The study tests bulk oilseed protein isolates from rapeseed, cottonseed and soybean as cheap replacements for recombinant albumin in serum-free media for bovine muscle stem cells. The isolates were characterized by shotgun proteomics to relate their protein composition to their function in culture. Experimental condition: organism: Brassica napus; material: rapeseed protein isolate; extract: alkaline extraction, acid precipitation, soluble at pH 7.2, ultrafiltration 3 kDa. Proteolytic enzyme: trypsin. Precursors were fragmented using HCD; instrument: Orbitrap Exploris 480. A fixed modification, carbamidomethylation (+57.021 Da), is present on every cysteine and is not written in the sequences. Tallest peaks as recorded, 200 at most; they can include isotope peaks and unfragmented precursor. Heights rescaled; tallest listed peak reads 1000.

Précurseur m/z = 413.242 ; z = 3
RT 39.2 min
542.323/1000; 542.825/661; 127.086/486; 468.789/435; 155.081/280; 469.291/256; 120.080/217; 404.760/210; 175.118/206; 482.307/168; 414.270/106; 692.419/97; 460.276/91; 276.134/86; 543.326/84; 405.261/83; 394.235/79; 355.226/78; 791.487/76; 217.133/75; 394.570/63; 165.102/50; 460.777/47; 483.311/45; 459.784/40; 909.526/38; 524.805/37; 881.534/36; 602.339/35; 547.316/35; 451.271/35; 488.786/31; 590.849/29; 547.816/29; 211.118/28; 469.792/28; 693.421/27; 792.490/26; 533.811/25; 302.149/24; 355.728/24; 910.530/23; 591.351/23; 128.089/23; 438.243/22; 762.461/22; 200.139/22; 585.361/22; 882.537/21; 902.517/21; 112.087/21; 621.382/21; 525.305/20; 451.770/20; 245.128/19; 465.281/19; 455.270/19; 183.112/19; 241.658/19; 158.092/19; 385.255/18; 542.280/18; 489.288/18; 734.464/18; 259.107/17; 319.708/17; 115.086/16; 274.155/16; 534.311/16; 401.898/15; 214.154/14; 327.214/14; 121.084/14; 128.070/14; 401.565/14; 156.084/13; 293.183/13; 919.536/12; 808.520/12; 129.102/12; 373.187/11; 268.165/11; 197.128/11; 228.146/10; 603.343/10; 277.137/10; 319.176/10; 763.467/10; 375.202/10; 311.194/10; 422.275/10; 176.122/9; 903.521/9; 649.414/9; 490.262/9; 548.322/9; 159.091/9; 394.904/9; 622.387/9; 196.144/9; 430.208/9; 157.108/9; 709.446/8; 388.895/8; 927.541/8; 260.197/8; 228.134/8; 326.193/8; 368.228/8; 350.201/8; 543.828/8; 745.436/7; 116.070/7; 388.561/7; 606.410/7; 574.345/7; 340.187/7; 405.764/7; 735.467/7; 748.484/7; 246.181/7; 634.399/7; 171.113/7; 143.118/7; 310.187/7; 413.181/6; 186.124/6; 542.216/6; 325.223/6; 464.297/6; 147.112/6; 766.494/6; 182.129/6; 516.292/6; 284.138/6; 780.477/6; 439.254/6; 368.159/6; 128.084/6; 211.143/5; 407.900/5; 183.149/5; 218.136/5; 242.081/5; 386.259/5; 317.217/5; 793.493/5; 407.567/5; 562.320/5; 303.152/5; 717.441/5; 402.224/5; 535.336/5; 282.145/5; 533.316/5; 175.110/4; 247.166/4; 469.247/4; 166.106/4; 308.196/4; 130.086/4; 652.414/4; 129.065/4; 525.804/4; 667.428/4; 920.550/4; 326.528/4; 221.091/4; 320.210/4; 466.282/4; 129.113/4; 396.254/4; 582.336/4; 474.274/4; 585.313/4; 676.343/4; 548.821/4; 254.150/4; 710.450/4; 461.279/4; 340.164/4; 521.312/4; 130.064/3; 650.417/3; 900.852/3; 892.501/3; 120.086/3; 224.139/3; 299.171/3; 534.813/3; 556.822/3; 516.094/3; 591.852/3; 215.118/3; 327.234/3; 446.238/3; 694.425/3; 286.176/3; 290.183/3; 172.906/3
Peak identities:
175.118: y1
385.255: y3
482.307: y4
241.658: y4(2+)
319.708: y5(2+)
709.446: y6
355.226: y6(2+)
808.520: y7
404.760: y7(2+)
468.789: y8(2+)
542.323: y9(2+)
590.849: y10(2+)
394.235: y10(3+)
155.081: b2
302.149: b3
430.208: b4
157.108: y1-H2O
158.092: y1-NH3
368.228: y3-NH3
464.297: y4-H2O
465.281: y4-NH3
621.382: y5-NH3
311.194: y5-NH3(2+)
692.419: y6-NH3
791.487: y7-NH3
919.536: y8-NH3
460.276: y8-NH3(2+)
533.811: y9-NH3(2+)
582.336: y10-NH3(2+)
284.138: b3-H2O
127.086: a2
274.155: a3
407.567: p-NH3(3+)
143.118: internal-VA-CO
171.113: internal-VA
183.149: internal-PI-CO
200.139: internal-QV-CO
211.143: internal-PI
217.133: internal-PF-CO
228.134: internal-QV
228.146: internal-AR
245.128: internal-PF
276.134: internal-FQ
299.171: internal-QVA
308.196: internal-PPI
327.214: internal-VAR
373.187: internal-PFQ
375.202: internal-FQV
446.238: internal-FQVA
455.270: internal-QVAR
112.087: imm(R-NH3)
120.080: imm(F)
129.113: imm(R)
121.084: imm(F)+i
128.089: a2+i
156.084: b2+i
176.122: y1+i
218.136: internal-PF-CO+i
277.137: internal-FQ+i
303.152: b3+i
320.210: y5(2+)+i
355.728: y6(2+)+i
386.259: y3+i
394.570: y10(3+)+i
394.904: y10(3+)+2i
405.261: y7(2+)+i
405.764: y7(2+)+2i
407.900: p-NH3(3+)+i
460.777: y8-NH3(2+)+i
461.279: y8-NH3(2+)+2i
466.282: y4-NH3+i
469.291: y8(2+)+i
469.792: y8(2+)+2i
483.311: y4+i
534.311: y9-NH3(2+)+i
534.813: y9-NH3(2+)+2i
542.825: y9(2+)+i
543.326: y9(2+)+2i
543.828: y9(2+)+3i
591.351: y10(2+)+i
591.852: y10(2+)+2i
622.387: y5-NH3+i
693.421: y6-NH3+i
694.425: y6-NH3+2i
710.450: y6+i
792.490: y7-NH3+i
793.493: y7-NH3+2i
Peptide candidates:
1) GPFQVARPPIR (50%)
2) GPFQVARPPLR (50%)
I/L variants: identical fragment masses.
Measured neutral mass: 1236.704 Da